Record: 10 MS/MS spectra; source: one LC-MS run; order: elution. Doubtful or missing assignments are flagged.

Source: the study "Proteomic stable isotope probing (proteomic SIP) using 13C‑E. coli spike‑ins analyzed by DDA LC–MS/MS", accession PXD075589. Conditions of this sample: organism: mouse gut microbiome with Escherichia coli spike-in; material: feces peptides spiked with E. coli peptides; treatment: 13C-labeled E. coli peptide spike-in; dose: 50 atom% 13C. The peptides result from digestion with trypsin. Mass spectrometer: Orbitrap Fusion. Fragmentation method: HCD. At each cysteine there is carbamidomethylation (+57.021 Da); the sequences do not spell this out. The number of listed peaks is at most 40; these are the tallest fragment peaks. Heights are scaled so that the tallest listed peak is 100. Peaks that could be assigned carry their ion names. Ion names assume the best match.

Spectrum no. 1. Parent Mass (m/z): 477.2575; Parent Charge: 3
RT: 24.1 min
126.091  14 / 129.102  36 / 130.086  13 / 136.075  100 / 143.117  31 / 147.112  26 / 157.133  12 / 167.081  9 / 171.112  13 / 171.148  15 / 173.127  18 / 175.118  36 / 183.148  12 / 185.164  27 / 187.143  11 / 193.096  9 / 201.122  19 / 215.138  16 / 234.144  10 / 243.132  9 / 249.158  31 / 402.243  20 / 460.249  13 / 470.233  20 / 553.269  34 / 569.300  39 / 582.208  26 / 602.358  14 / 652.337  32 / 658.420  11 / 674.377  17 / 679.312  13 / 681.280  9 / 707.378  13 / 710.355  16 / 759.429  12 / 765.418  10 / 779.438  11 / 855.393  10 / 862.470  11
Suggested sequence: no reliable match

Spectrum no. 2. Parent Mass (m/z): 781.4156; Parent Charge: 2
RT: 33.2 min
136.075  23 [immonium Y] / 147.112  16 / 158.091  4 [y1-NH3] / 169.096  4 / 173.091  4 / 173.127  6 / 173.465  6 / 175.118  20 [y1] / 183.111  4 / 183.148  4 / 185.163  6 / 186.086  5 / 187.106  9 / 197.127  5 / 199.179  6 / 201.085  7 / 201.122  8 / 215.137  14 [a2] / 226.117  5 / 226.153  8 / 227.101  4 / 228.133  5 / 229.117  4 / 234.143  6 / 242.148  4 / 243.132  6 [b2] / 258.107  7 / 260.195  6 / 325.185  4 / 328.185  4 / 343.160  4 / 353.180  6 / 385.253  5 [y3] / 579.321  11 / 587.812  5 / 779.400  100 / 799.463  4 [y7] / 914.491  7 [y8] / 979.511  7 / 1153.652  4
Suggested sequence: EIYNKDELATPLR, probability 0.80 / other, probability 0.20

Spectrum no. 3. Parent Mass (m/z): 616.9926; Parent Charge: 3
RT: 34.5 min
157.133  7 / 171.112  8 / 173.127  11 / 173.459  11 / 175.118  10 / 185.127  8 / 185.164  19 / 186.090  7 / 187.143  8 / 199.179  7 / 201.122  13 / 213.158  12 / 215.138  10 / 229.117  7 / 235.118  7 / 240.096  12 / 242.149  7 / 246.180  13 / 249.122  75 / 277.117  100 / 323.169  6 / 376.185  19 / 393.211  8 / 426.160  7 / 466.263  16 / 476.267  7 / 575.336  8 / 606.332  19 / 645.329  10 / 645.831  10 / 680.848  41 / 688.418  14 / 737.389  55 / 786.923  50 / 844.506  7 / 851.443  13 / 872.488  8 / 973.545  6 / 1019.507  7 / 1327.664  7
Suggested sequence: unidentified

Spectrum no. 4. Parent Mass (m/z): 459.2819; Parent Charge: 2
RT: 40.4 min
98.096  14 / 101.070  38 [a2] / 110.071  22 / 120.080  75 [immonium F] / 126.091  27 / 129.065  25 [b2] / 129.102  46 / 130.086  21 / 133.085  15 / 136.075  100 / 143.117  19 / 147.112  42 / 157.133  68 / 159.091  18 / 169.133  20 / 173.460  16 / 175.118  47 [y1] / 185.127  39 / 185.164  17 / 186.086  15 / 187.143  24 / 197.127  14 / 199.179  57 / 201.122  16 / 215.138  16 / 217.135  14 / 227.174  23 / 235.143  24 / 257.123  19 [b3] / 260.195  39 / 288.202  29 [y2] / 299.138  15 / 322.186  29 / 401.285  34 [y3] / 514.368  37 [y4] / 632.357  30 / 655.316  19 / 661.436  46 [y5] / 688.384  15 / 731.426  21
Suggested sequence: AGQFIILR, probability 0.95
Formula: C43H72N12O10 | Calculated monoisotopic mass: 916.5494 Da | Mass error: -0.2 ppm | Bond coverage: 6 of 7

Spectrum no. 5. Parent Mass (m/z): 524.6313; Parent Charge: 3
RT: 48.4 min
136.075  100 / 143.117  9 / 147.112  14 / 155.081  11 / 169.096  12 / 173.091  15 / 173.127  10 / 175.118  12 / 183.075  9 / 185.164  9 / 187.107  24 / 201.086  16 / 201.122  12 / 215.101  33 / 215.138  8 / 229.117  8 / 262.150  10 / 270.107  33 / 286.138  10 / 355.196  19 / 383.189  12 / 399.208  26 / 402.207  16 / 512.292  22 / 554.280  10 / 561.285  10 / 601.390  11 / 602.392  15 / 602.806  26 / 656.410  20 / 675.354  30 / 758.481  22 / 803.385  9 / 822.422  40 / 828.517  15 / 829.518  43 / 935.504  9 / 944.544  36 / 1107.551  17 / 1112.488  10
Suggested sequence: no peptide assigned
Seems to contain ions of: EAYPGDIFYLHSR, 3+, precursor 523.26. Ions: 175.118 [y1]; 201.086 [b2]; 262.150 [y2]; 399.208 [y3]; 512.292 [y4]; 675.354 [y5]; 822.422 [y6]; 935.504 [y7]; 1107.551 [y9]

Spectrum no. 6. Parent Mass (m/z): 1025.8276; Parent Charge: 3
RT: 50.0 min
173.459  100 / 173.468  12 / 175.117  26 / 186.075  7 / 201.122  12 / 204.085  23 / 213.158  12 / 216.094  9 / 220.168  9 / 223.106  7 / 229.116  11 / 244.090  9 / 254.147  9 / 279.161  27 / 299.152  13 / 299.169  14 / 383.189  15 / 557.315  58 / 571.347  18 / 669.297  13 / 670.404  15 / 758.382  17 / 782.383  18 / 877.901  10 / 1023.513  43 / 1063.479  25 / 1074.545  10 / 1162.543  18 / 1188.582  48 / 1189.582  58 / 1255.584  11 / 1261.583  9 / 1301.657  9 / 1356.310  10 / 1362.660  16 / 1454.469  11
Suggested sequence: none found

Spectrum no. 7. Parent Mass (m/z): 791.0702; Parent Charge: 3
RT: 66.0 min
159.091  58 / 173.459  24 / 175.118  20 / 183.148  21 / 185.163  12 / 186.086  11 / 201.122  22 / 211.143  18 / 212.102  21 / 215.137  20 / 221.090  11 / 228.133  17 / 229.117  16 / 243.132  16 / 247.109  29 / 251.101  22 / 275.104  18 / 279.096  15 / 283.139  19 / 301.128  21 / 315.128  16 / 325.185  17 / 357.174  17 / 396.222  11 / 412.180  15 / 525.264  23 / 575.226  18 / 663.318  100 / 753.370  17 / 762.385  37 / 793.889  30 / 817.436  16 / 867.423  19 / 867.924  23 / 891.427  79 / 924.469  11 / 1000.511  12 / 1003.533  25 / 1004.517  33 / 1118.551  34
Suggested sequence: no confident match

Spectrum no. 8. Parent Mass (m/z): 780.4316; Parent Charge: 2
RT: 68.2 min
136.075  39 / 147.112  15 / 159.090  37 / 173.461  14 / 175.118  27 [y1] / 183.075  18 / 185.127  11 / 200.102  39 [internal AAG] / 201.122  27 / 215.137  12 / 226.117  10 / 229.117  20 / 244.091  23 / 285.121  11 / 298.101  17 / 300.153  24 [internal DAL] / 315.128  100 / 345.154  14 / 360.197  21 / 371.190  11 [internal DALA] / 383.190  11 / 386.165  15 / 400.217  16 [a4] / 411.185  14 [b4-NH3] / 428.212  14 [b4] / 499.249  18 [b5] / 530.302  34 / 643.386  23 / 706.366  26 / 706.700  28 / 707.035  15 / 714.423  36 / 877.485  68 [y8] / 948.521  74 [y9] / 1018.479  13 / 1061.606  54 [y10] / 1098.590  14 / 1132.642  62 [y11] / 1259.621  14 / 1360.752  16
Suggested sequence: VNVDALAAGVAFKER, probability 0.35 / VNVDLAAAGVAFKER, probability 0.30 / other, probability 0.35
Two adjacent residues could be the other way round.

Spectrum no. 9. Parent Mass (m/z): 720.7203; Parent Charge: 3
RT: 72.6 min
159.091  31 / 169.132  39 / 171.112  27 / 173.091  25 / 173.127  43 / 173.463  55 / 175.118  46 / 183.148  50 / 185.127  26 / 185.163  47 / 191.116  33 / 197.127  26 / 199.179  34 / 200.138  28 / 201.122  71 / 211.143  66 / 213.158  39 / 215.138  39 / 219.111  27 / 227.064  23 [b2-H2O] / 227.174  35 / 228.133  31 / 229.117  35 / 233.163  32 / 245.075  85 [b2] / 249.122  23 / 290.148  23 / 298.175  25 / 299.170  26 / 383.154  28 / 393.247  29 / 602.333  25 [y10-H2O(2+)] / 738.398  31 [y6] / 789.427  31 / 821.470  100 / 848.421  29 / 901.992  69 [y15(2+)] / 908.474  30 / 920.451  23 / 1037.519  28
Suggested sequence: EDIPENIKEQLIVELYSK, probability 0.50 / other, probability 0.50

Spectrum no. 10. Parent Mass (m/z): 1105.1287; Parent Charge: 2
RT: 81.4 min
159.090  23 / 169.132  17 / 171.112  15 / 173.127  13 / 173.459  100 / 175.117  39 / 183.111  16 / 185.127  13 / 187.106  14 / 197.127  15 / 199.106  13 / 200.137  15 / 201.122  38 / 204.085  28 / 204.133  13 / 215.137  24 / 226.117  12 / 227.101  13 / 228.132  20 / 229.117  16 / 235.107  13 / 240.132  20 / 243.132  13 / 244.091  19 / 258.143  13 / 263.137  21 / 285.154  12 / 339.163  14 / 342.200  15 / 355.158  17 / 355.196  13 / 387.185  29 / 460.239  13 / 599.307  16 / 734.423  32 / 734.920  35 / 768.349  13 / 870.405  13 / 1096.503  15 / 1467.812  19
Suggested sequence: none found